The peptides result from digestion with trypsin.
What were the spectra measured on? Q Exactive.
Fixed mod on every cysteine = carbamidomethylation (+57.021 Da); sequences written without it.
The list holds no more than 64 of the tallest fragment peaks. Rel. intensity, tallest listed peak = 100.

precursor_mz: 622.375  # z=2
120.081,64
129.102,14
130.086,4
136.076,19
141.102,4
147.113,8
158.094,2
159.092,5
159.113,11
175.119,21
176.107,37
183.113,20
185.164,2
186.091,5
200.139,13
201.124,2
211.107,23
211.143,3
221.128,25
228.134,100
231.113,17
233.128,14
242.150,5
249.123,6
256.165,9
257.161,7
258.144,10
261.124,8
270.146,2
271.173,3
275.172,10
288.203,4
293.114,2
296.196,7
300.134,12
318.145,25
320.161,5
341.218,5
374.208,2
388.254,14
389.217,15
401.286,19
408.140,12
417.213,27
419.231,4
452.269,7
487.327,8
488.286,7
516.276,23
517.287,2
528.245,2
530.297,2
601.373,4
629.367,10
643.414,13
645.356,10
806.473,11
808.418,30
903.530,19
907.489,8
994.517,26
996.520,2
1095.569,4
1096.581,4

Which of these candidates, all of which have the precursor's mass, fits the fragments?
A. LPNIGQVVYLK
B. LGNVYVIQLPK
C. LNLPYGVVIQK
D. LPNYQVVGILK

C (LNLPYGVVIQK). Per candidate, the matched b and y ions number 3 for A, 1 for B, 10 for C and 2 for D.

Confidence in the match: 99%
Peaks accounted for:
y1-18: 129.102
y1-17: 130.086
imm(Y): 136.076
y1: 147.113
a2: 200.139
b2-17: 211.107
b2: 228.134
GVV internal: 256.165
y2-18: 257.161
y2-17: 258.144
y2: 275.172
PYG internal: 318.145
YGV internal: 320.161
b3: 341.218
LPY internal: 374.208
y3: 388.254
PYGV internal: 417.213
YGVV internal: 419.231
y8^2: 452.269
y4: 487.327
PYGVVI internal: 629.367
y6: 643.414
y7: 806.473
y8: 903.530